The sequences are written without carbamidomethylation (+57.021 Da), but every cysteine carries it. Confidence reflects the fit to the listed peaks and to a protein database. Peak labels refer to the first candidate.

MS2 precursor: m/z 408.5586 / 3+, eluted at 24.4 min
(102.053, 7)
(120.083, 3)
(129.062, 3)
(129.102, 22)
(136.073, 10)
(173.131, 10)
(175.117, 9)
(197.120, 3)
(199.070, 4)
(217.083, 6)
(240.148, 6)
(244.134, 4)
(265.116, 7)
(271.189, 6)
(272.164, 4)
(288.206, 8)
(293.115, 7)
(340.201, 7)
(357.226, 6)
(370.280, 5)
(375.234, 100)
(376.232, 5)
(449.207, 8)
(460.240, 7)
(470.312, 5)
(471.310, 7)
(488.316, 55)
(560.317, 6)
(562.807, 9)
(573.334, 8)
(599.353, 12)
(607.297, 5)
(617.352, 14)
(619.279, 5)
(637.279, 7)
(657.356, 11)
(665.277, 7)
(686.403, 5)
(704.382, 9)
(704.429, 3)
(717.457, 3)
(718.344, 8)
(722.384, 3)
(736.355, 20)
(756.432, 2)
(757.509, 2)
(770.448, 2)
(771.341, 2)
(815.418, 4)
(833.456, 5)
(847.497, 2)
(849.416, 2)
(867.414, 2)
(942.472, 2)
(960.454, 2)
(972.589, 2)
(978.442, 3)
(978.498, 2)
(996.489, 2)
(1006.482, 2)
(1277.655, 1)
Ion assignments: y1 = 175.117; y2 = 288.206; y3 = 375.234; y4 = 488.316; y5 = 617.352; y6 = 704.382; y8 = 996.489; y9++ = 562.807; b5 = 607.297; b6 = 736.355; b7 = 849.416; y3-H2O = 357.226; y4-H2O = 470.312; y5-H2O = 599.353; y7-H2O = 815.418; y8-H2O = 978.498; b6-H2O = 718.344; imm(E) = 102.053; imm(Y) = 136.073
Peptide call: VKYESELSIR - high
Theoretical neutral mass: 1222.6558 Da | Mass error: -1.5 ppm | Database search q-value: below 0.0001 | Observed mass: 1222.654 Da

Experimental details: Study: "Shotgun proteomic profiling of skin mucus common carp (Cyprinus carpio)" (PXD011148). Organism of origin: Cyprinus carpio. The sample was digested using trypsin. The spectra were recorded on TripleTOF 5600.